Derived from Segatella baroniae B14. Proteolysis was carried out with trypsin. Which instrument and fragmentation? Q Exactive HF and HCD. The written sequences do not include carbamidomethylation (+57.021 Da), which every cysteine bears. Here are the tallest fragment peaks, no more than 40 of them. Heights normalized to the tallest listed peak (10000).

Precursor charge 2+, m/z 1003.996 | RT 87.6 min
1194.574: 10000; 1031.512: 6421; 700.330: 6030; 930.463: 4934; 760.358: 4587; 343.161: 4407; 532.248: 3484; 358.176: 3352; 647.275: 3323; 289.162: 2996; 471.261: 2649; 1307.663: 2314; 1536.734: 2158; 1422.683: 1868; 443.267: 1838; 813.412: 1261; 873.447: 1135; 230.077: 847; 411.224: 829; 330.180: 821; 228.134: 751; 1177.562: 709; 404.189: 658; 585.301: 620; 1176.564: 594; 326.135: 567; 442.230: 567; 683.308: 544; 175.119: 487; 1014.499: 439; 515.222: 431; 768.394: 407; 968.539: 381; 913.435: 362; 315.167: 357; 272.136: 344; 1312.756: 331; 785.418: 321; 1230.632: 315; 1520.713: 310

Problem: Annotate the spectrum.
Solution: y(10) = 1194.574, y(9) = 1031.512, b(6) = 700.330, y(8) = 930.463, y(6) = 760.358, internal IND = 343.161, y(4) = 532.248, b(3) = 358.176, y(5) = 647.275, y(2) = 289.162, b(4) = 471.261, y(11) = 1307.663, y(13) = 1536.734, y(12) = 1422.683, a(4) = 443.267, b(7) = 813.412, y(7) = 873.447, internal ND = 230.077, a(3) = 330.180, internal IN = 228.134, y(10)-H2O 13C = 1177.562, y(3) = 404.189, b(5) = 585.301, y(10)-H2O = 1176.564, internal VIND = 442.230, b(6)-NH3 = 683.308, y(1) = 175.119, y(4)-NH3 = 515.222, y(8)-NH3 = 913.435, y(2)-NH3 = 272.136, a(7) = 785.418

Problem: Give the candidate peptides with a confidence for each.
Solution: [Gln->pyro-Glu]-QFVINDIYTGIIDQDNR - confident

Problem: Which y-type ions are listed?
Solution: y1, y2, y3, y4, y5, y6, y7, y8, y9, y10, y11, y12 and y13.

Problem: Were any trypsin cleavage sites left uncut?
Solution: There are none.

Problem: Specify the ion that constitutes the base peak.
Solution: The peak at m/z 1194.574 belongs to y(10), i.e. the last 10 residues (YTGIIDQDNR), charge 1+.